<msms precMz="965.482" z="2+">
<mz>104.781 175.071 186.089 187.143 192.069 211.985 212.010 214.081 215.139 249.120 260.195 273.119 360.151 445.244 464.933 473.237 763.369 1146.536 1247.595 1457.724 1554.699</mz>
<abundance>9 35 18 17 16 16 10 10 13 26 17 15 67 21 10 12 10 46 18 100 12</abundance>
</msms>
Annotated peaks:
260.195: y2 +IK
1146.536: y11
1247.595: y12 +T
1457.724: y14 +PL
175.071: b2 +SS
360.151: b4 +GQ
473.237: b5 +I
214.081: b3-H2O
186.089: int. GQ
187.143: int. LT-CO
215.139: int. LT
273.119: int. SGQ
Peptide matches:
#1 SSGQIPLTPSGEMVNGDIK, probability 0.90
Elemental formula: C81H136N22O30S
Organism: Bacillus subtilis
Neutral mass: 1928.949 Da
Order not shown by the fragments: G3-Q4, P6-L7, P9-D17, I18-K19

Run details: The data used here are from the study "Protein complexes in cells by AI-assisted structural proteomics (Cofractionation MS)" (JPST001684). The sample originates from Bacillus subtilis subsp. subtilis str. 168. The sample: strain: 168. The proteins had been digested by trypsin. What were the spectra measured on? Q Exactive.